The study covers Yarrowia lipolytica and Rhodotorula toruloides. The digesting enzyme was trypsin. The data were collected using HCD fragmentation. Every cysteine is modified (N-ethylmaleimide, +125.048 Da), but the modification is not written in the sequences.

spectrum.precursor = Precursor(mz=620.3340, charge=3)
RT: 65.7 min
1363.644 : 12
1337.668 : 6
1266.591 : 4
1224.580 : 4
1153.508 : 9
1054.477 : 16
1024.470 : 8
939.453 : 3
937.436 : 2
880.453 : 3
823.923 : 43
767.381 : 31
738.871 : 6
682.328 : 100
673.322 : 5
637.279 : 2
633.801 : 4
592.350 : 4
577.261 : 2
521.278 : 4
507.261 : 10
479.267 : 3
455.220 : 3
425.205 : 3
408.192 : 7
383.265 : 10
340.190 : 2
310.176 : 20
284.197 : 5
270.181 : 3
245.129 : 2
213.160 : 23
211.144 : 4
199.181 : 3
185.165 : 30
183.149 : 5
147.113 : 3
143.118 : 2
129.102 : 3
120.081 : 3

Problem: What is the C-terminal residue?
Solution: Lysine (K)

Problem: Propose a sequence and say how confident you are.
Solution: VLIGIPLESGSRPDDYK
Probability: 0.99

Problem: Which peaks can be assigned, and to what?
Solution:
682.33	y12²⁺
823.92	y15²⁺
767.38	y14²⁺
185.17	a2
213.16	b2
310.18	y2
1363.64	y12
383.27	b4
1153.51	y10
1024.47	y9
738.87	y13²⁺
673.32	y12-H2O²⁺
183.15	int(IP-CO)
284.20	int(LIG)
211.14	int(IP)
1266.59	y11
633.80	y11²⁺
425.21	y3
147.11	y1
129.10	y1-H2O
577.26	y10²⁺
937.44	y8
637.28	y5

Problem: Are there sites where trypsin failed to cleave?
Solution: None present.

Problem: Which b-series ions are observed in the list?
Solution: b2 and b4.

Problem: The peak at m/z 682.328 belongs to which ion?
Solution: The identity of the m/z 682.328 peak is y12²⁺: the last 12 residues (PLESGSRPDDYK), charge 2+.